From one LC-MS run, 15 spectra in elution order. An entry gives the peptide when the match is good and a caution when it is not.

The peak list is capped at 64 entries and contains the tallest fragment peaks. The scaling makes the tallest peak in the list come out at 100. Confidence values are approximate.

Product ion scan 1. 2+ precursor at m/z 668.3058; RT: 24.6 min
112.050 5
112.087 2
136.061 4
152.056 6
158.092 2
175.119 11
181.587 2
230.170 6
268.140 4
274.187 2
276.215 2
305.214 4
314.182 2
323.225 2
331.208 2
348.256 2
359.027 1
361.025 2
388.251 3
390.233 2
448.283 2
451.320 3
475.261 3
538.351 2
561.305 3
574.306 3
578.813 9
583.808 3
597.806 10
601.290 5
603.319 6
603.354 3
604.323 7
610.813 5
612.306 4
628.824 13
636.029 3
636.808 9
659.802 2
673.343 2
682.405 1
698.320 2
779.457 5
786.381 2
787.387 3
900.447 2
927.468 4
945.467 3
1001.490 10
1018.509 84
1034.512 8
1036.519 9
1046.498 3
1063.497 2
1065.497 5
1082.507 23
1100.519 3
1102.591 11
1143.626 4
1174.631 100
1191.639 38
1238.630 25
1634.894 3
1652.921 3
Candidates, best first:
1. (tmtpro)-M(ox)NS(ph)GAGSGVR (prob. 90%)
Chemical formula: C43[13C]7H88N15[15N]2O21PS
Protein: HECT-type E3 ubiquitin transferase (Herc1, E9PZP8)
Location: 1404-1413
Protein's organism: Mus musculus
Peak labels:
ion	m/z
y1	175.119
y2	274.187
y3	331.208
y5	475.261
y7	603.319
y1-17	158.092
y3-17	314.182
y9-98	786.381
Imm-R-17	112.087
cleaved tag	305.214

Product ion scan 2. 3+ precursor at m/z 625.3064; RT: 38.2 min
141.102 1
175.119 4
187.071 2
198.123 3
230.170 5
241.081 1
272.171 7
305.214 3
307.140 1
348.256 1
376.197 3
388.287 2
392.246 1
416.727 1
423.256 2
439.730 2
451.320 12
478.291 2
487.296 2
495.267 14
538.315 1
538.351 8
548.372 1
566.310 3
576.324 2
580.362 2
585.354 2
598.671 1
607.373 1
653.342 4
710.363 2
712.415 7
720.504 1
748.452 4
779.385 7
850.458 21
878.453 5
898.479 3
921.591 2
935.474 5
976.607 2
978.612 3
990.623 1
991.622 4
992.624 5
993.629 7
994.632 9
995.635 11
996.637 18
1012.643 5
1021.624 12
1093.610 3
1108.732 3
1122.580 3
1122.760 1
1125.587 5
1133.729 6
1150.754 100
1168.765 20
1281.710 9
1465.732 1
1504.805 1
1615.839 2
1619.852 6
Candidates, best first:
1. (tmtpro)-SSSSGS(ph)VGESSSK(tmtpro) (prob. 90%)
Chemical formula: C60[13C]14H127N16[15N]4O33P
Protein: Keratin, type I cytoskeletal 10 (KRT10, P13645)
Location: 568-580
Protein's organism: Homo sapiens
Peak labels:
ion	m/z
y1	451.320
y2	538.351
y4	712.415
y6	898.479
b1	392.246
b3	566.310
b4	653.342
b5	710.363
y3-18	607.373
b6-98	779.385
b7-98	878.453
b8-98	935.474
a3	538.315
cleaved tag	305.214

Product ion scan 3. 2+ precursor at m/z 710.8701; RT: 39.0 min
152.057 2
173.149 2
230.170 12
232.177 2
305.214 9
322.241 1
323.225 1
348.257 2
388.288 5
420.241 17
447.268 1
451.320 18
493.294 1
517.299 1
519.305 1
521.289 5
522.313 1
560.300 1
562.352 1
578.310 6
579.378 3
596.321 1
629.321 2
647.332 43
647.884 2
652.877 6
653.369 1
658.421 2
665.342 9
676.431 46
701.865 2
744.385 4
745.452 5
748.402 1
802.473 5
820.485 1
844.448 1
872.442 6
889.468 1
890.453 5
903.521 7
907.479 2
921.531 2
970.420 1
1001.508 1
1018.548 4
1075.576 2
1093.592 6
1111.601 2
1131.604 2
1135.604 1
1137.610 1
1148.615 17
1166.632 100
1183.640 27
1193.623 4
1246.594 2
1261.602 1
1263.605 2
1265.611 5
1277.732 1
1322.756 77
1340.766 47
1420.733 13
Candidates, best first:
1. (tmtpro)-DTGS(ph)PQK(tmtpro) (prob. 99%)
Chemical formula: C45[13C]14H100N11[15N]4O22P
Protein: Sipa1l3 protein (Sipa1l3, Q4VBF3)
Location: 573-579
Protein's organism: Mus musculus
Peak labels:
ion	m/z
y1	451.320
y2	579.378
y3	676.431
b1	420.241
b2	521.289
b3	578.310
b6	970.420
y2-17	562.352
y3-18	658.421
y4-98	745.452
y5-98	802.473
y6-98	903.521
b3-18	560.300
b4-98	647.332
b5-98	744.385
b6-98	872.442
a2	493.294
precursor-18(2+)	701.865
precursor	1420.733
cleaved tag	305.214

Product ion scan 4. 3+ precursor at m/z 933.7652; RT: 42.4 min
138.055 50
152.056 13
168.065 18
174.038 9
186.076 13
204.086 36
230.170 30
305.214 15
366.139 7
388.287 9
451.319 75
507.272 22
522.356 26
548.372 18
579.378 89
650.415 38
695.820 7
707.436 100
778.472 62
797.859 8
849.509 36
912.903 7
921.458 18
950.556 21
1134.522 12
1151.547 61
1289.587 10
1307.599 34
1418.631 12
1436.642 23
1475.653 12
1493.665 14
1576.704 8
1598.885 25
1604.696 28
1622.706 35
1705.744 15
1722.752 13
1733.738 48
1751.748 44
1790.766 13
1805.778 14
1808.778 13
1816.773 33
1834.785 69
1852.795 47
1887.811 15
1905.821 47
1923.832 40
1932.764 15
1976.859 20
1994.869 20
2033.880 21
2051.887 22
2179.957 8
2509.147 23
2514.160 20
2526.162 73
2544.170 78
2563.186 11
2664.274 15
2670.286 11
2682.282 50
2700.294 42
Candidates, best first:
1. (tmtpro)-SDREETESS(ph)EGEETAAGAGAK(tmtpro) (prob. 70%)
2. (tmtpro)-SDREETES(ph)SEGEETAAGAGAK(tmtpro) (prob. 30%)
Localization is not certain.
Protein: Ceramide synthase 2 (Cers2, Q924Z4)
Location: 341-361
Protein's organism: Mus musculus
Peak labels (first sequence):
ion	m/z
y1	451.319
y2	522.356
y3	579.378
y4	650.415
y5	707.436
y6	778.472
y7	849.509
y8	950.556
b2	507.272
b5	921.458
b7	1151.547
b7-17	1134.522
b9-98	1307.599
b10-98	1436.642
b11-98	1493.665
b12-98	1622.706
b13-98	1751.748
b14-98	1852.795
b14-18	1932.764
b15-98	1923.832
b16-98	1994.869
b17-98	2051.887
b19-98	2179.957
cleaved tag	305.214

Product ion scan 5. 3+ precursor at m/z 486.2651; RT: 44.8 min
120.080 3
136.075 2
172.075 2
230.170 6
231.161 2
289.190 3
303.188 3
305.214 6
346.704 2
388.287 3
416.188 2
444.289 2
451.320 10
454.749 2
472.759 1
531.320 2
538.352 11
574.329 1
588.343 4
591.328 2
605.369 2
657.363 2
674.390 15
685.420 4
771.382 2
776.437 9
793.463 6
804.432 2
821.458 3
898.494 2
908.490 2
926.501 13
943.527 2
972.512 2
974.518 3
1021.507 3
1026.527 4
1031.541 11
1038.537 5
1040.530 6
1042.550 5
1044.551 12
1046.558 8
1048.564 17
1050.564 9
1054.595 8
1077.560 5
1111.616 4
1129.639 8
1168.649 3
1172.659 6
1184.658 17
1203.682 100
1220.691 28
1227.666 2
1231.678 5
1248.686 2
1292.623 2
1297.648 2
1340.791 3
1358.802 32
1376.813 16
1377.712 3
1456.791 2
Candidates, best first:
1. (tmtpro)-RSGS(ph)FSK(tmtpro) (prob. 90%)
Chemical formula: C48[13C]14H104N13[15N]4O20P
Protein: Kinesin light chain (Klc1, A0A5F8MPZ2)
Location: 558-564
Protein's organism: Mus musculus
Peak labels:
ion	m/z
y1	451.320
y2	538.352
y3	685.420
b1(2+)	231.161
b3	605.369
b3(2+)	303.188
y6-98	898.494
b2-17	531.320
b3-17	588.343
b4-98	674.390
b5-98	821.458
b6-98	908.490
b6-98(2+)	454.749
Imm-F	120.080
cleaved tag	305.214

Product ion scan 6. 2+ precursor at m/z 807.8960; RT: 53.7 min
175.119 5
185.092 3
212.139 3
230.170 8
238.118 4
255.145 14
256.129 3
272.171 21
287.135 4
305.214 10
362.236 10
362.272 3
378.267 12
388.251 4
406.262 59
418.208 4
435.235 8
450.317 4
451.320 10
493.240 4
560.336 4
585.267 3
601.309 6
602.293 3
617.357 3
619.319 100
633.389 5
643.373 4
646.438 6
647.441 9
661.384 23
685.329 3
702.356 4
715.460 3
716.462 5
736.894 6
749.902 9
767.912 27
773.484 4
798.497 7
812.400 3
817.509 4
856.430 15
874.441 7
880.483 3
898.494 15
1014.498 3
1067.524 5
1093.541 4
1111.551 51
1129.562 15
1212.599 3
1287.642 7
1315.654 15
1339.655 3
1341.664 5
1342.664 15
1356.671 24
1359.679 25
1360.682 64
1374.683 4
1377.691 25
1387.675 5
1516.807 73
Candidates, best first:
1. (tmtpro)-TPGTPGT(ph)PSYPR (prob. 99%)
Chemical formula: C62[13C]7H109N16[15N]2O24P
Protein: Microtubule-associated protein 2 (Map2, P20357)
Location: 1617-1628
Protein's organism: Mus musculus
Peak labels:
ion	m/z
y1	175.119
y2	272.171
y3	435.235
y5	619.319
b1	406.262
b3	560.336
b4	661.384
y2-17	255.145
y3-17	418.208
y5-18	601.309
y5-17	602.293
y6-98	702.356
y8-98	856.430
y10-98	1014.498
y11-98	1111.551
b4-18	643.373
b7-98	898.494
a1	378.267
a4	633.389
internal PS	185.092
internal PGT-18	238.118
internal PGT	256.129
cleaved tag	305.214

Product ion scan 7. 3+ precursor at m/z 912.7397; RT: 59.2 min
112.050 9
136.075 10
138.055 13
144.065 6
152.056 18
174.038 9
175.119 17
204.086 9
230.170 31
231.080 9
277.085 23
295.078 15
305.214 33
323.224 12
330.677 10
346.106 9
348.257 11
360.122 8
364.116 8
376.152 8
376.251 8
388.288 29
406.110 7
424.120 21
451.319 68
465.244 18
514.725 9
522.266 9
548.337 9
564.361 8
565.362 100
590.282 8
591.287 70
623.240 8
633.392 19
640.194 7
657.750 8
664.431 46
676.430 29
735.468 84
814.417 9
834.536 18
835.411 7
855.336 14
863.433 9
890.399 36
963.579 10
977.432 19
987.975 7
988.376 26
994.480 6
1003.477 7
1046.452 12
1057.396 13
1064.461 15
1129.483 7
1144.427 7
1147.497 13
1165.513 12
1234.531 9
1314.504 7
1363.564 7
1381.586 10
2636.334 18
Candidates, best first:
1. (tmtpro)-C(cam)GS(ph)PSDSSTSEM(ox)M(ox)EVAVNK(tmtpro) (prob. 99%)
Chemical formula: C94[13C]14H181N24[15N]4O45PS3
Protein: RAC-beta serine/threonine-protein kinase (Akt2, Q60823)
Location: 124-142
Protein's organism: Mus musculus
Peak labels:
ion	m/z
y1	451.319
y2	565.362
y3	664.431
y4	735.468
y5	834.536
y6	963.579
b1	465.244
b2	522.266
b6	988.376
y2-17	548.337
b3-98	591.287
b5-18	855.336
b6-98	890.399
b7-98	977.432
b7-18	1057.396
b8-98	1064.461
b8-18	1144.427
b9-98	1165.513
b11-98	1381.586
internal EM(ox)	277.085
internal M(ox)M(ox)	295.078
internal SEM(ox)-18	346.106
internal SEM(ox)	364.116
internal M(ox)EV	376.152
internal EM(ox)M(ox)-18	406.110
internal EM(ox)M(ox)	424.120
cleaved tag	305.214

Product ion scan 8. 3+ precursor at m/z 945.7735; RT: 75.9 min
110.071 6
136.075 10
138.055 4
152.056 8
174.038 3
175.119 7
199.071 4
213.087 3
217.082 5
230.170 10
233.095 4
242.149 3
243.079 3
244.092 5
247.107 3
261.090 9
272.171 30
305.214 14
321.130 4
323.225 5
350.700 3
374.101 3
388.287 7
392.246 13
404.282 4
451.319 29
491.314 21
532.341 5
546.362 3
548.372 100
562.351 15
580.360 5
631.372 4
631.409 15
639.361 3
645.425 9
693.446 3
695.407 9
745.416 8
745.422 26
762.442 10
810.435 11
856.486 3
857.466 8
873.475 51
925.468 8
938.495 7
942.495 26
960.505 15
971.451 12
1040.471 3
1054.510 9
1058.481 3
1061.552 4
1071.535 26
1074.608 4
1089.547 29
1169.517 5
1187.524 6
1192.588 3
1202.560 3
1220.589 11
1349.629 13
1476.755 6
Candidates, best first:
1. (tmtpro)-SVAS(ph)NQSEMEYSSLQDM(ox)PK(tmtpro) (prob. 99%)
Chemical formula: C103[13C]14H190N25[15N]4O45PS2
Protein: Cell cycle and apoptosis regulator protein 2 (Ccar2, Q8VDP4)
Location: 674-692
Protein's organism: Mus musculus
Peak labels:
ion	m/z
y1	451.319
y2	548.372
y3	695.407
y4	810.435
y5	938.495
b1	392.246
b2	491.314
b3	562.351
b6	971.451
b7	1058.481
b8	1187.524
y3-64	631.409
y7-64	1074.608
b4-98	631.372
b5-98	745.416
b6-98	873.475
b7-98	960.505
b7-18	1040.471
b8-98	1089.547
b8-18	1169.517
b9-98	1220.589
b10-98	1349.629
internal SE-18	199.071
internal SE	217.082
internal EM-28	233.095
internal LQ	242.149
internal EM-18	243.079
internal QD	244.092
internal EM	261.090
Imm-Y	136.075
cleaved tag	305.214

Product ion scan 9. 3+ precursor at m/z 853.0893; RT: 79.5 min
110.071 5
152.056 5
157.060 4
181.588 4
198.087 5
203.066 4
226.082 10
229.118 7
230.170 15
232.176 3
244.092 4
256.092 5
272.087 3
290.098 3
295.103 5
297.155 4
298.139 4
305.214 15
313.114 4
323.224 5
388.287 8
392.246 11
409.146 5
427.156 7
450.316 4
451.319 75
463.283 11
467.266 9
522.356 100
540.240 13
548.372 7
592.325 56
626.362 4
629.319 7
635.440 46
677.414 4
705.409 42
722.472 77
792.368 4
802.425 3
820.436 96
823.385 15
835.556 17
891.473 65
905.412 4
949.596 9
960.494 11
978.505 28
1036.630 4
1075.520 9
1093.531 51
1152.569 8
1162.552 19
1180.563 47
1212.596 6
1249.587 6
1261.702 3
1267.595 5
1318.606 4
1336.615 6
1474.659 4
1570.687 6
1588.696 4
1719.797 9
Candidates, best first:
1. (tmtpro)-SAELDASDSSS(ph)SSNLSLAK(tmtpro) (prob. 55%)
2. (tmtpro)-SAELDASDSSSS(ph)SNLSLAK(tmtpro) (prob. 35%)
Localization is not certain.
Protein: MAP/microtubule affinity-regulating kinase 3 (Mark3, Q03141)
Location: 368-386
Protein's organism: Mus musculus
Peak labels (first sequence):
ion	m/z
y1	451.319
y2	522.356
y3	635.440
y4	722.472
y5	835.556
y6	949.596
y7	1036.630
b1	392.246
b2	463.283
b3	592.325
b4	705.409
b5	820.436
b6	891.473
b7	978.505
b8	1093.531
b9	1180.563
b10	1267.595
y14-18	1719.797
b5-18	802.425
b7-18	960.494
b8-18	1075.520
b9-18	1162.552
b10-18	1249.587
b11-98	1336.615
a4	677.414
a9	1152.569
internal SD	203.066
internal LD	229.118
internal SDS-18	272.087
internal SDS	290.098
cleaved tag	305.214

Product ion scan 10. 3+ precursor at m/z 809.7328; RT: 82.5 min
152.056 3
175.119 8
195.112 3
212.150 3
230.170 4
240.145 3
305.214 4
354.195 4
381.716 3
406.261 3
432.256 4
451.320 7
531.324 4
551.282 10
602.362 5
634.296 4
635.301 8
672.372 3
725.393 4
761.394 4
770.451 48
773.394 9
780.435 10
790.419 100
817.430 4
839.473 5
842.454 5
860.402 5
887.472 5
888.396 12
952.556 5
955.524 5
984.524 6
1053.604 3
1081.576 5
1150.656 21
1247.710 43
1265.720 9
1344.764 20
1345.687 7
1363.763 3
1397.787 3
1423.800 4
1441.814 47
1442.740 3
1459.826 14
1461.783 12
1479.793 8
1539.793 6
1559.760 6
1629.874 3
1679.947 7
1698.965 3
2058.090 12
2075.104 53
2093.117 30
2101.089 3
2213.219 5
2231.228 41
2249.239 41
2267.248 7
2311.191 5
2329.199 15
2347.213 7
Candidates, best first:
1. (tmtpro)-MDRT(ph)PPPPTLS(ph)PAAVTVGR (prob. 98%)
Chemical formula: C93[13C]7H170N26[15N]2O35P2S
Protein: Polyhomeotic-like protein 3 (Phc3, Q8CHP6)
Location: 604-622
Protein's organism: Mus musculus
Peak labels:
ion	m/z
y1	175.119
y4	432.256
y5	531.324
y6	602.362
y8	770.451
y13	1345.687
y14	1442.740
y15	1539.793
b2	551.282
b3(2+)	354.195
b4	888.396
y9-98	839.473
y10-98	952.556
y11-98	1053.604
y12-98	1150.656
y13-98	1247.710
y14-98	1344.764
y15-98	1441.814
y15-18(2+)	761.394
b4-98	790.419
b5-98	887.472
b6-98	984.524
b7-98	1081.576
b11-98	1559.760
a4	860.402
internal PP	195.112
cleaved tag	305.214

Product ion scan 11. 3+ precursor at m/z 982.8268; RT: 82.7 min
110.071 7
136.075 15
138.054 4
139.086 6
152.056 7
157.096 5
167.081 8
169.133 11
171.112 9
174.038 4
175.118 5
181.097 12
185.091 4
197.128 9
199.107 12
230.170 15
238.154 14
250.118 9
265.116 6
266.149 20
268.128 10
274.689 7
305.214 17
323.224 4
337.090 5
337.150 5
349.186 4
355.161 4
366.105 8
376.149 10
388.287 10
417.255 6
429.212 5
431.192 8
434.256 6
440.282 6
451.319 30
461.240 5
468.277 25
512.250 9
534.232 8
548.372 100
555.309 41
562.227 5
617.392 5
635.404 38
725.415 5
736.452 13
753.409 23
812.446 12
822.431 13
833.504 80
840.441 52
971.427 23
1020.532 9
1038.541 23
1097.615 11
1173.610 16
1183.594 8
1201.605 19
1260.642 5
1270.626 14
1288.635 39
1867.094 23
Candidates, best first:
1. (tmtpro)-YSPTSPTYSPTS(ph)PVYTPTSPK(tmtpro) (prob. 85%)
2. (tmtpro)-YSPTSPTYSPT(ph)SPVYTPTSPK(tmtpro) (prob. 10%)
Localization is not certain.
Chemical formula: C119[13C]14H203N24[15N]4O44P
Protein: DNA-directed RNA polymerase II subunit RPB1 (Polr2a, P08775)
Location: 1888-1908
Protein's organism: Mus musculus
Peak labels (first sequence):
ion	m/z
y1	451.319
y2	548.372
y2(2+)	274.689
y3	635.404
y4	736.452
y5	833.504
y5(2+)	417.255
y7	1097.615
b1	468.277
b2	555.309
b4	753.409
b5	840.441
b7	1038.541
b8	1201.605
b9	1288.635
y3-18	617.392
b5-18	822.431
b7-18	1020.532
b8-18	1183.594
b9-18	1270.626
a1	440.282
a4	725.415
a5	812.446
a8	1173.610
a9	1260.642
internal SP-28	157.096
internal SP-18	167.081
internal PV-28	169.133
internal PT-28	171.112
internal PT-18	181.097
internal SP	185.091
internal PV	197.128
internal PT	199.107
internal TY	265.116
internal PTS(ph)	366.105
internal PVYT	461.240
internal PTS(ph)PV	562.227
Imm-Y	136.075
cleaved tag	305.214

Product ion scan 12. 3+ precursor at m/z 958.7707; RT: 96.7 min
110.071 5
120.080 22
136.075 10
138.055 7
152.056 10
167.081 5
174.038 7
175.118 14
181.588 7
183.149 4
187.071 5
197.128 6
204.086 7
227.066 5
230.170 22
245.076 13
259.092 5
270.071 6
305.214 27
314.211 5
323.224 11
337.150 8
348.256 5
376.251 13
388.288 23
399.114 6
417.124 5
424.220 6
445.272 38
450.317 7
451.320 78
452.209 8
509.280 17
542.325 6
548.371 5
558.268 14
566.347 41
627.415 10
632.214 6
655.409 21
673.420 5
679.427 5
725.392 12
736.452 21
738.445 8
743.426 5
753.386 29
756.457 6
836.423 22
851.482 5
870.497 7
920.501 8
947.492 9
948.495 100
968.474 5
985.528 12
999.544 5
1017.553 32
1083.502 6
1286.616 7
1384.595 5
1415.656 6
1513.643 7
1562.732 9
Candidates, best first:
1. (tmtpro)-AS(ph)PITNDGEDEFVPS(ph)DGLDK(tmtpro) (prob. 99%)
Chemical formula: C105[13C]14H188N24[15N]4O49P2
Protein: DNA topoisomerase 2-beta (Top2b, Q64511)
Location: 1386-1405
Protein's organism: Mus musculus
Peak labels:
ion	m/z
y1	451.320
y2	566.347
y3	679.427
y4	736.452
y5	851.482
y7(2+)	558.268
b1	376.251
b4	753.386
b6	968.474
b7	1083.502
b10	1384.595
b11	1513.643
y6-98	920.501
y7-98	1017.553
y7-98(2+)	509.280
b2-98	445.272
b3-98	542.325
b4-98	655.409
b5-98	756.457
b5-18	836.423
b6-98	870.497
b7-98	985.528
b10-98	1286.616
b11-98	1415.656
b12-98	1562.732
a1	348.256
a4	725.392
internal GE	187.071
internal VP	197.128
internal ED-18	227.066
internal ED	245.076
internal DGED	417.124
Imm-F	120.080
cleaved tag	305.214

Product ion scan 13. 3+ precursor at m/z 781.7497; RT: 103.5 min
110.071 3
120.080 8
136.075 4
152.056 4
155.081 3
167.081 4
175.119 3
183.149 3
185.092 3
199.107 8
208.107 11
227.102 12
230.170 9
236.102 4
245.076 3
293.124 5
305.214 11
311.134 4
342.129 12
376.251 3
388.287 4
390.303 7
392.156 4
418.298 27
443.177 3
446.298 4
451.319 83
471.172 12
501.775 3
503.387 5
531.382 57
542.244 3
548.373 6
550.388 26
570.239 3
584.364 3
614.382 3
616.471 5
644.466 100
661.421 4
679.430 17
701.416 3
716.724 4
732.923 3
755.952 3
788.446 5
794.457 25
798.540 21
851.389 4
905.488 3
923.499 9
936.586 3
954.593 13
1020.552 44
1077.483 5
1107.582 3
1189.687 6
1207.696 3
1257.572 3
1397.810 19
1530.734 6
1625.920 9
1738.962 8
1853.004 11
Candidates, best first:
1. (tmtpro)-LLLPGSS(ph)PSSPEDEVK(tmtpro) (prob. 80%)
2. (tmtpro)-LLLPGS(ph)SPSSPEDEVK(tmtpro) (prob. 15%)
Localization is not certain.
Protein: Protein furry homolog (Fry, E9Q8I9)
Location: 1374-1389
Protein's organism: Mus musculus
Peak labels (first sequence):
ion	m/z
y1	451.319
y2	550.388
y3	679.430
y4	794.457
y5	923.499
y6	1020.552
y7	1107.582
b1	418.298
b2	531.382
b3	644.466
b5	798.540
y3-18	661.421
y5-18	905.488
y6-18(2+)	501.775
b7-98	954.593
a1	390.303
a2	503.387
a3	616.471
internal PG	155.081
internal PS-18	167.081
internal PS	185.092
internal PE-28	199.107
internal PE	227.102
internal ED	245.076
internal PED	342.129
internal PEDE	471.172
internal PEDEV	570.239
cleaved tag	305.214

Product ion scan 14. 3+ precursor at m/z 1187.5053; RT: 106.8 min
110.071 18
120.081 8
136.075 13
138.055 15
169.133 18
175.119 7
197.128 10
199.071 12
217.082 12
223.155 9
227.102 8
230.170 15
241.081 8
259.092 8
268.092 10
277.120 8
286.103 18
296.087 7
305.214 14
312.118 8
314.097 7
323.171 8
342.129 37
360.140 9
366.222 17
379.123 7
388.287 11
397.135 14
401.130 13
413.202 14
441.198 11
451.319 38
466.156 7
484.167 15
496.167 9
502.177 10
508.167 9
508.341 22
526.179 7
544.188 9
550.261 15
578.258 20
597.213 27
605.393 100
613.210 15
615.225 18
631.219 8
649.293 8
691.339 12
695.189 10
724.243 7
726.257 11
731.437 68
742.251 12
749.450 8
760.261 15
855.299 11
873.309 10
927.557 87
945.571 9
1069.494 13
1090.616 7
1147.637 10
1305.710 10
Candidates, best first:
1. (ac)-ASES(ph)DTEEFYDAPEDVHLGTGYPVGS(ph)PGK(tmtpro) (prob. 40%)
2. (ac)-AS(ph)ESDTEEFYDAPEDVHLGTGYPVGS(ph)PGK(tmtpro) (prob. 40%)
3. (ac)-ASESDT(ph)EEFYDAPEDVHLGTGYPVGS(ph)PGK(tmtpro) (prob. 10%)
Localization is not certain.
Protein: WD repeat-containing protein 44 (Wdr44, Q6NVE8)
Location: 2-30
Protein's organism: Mus musculus
Peak labels (first sequence):
ion	m/z
y1	451.319
y2	508.341
y3	605.393
y5-98	731.437
y5-98(2+)	366.222
y7-98	927.557
y8-98	1090.616
y9-98	1147.637
y11-98	1305.710
b3-18	312.118
b6-98	615.225
b6-18	695.189
b8-98	873.309
internal PV-28	169.133
internal PV	197.128
internal SE-18	199.071
internal SE	217.082
internal PE	227.102
internal EE-18	241.081
internal EE	259.092
internal EF	277.120
internal PED	342.129
internal TEE	360.140
internal PEDV	441.198
internal PEDVH	578.258
internal PEDVHL	691.339
Imm-H	110.071
Imm-F	120.081
Imm-Y	136.075
cleaved tag	305.214

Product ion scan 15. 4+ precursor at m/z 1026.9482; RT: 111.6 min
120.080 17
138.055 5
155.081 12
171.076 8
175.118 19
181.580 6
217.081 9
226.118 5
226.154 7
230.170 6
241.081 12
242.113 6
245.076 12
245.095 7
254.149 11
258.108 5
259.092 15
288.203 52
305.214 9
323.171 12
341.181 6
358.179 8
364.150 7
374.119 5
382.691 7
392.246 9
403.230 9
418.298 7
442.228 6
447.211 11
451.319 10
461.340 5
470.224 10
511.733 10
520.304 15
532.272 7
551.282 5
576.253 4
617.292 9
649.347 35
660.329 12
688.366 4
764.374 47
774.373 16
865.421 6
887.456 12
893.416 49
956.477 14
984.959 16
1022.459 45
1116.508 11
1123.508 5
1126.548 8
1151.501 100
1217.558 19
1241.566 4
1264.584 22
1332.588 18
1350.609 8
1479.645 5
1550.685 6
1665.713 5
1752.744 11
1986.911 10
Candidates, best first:
1. (tmtpro)-SQEDEEEISTSPGVSEFVSDAFDTC(cam)S(ph)LNQEDLR (prob. 98%)
Chemical formula: C161[13C]7H260N41[15N]2O72PS
Protein: Synapse-associated protein 1 (Syap1, Q9D5V6)
Location: 273-305
Protein's organism: Mus musculus
Peak labels:
ion	m/z
y1	175.118
y2	288.203
y3	403.230
y4	532.272
y5	660.329
y6	774.373
y7	887.456
b1	392.246
b2	520.304
b3	649.347
b4	764.374
b5	893.416
b6	1022.459
b7	1151.501
b8	1264.584
y8-98	956.477
y9-98	1116.508
y10-98	1217.558
y11-98	1332.588
y12-98	1479.645
y13-98	1550.685
y14-98	1665.713
y15-98	1752.744
a5	865.421
a7	1123.508
internal PG	155.081
internal SE	217.081
internal EE-18	241.081
internal SPG	242.113
internal ED	245.076
internal PGV	254.149
internal QE	258.108
internal EE	259.092
internal SPGV	341.181
internal SEF	364.150
internal EDE	374.119
internal PGVSE	470.224
internal PGVSEF	617.292
Imm-F	120.080
cleaved tag	305.214

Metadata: The biological material was derived from Mus musculus. Experimental condition: material: chondrocytes; extract: phosphopeptide enriched (Fe-NTA); fraction: 03. Proteins were digested with trypsin. Run on Orbitrap Fusion Lumos.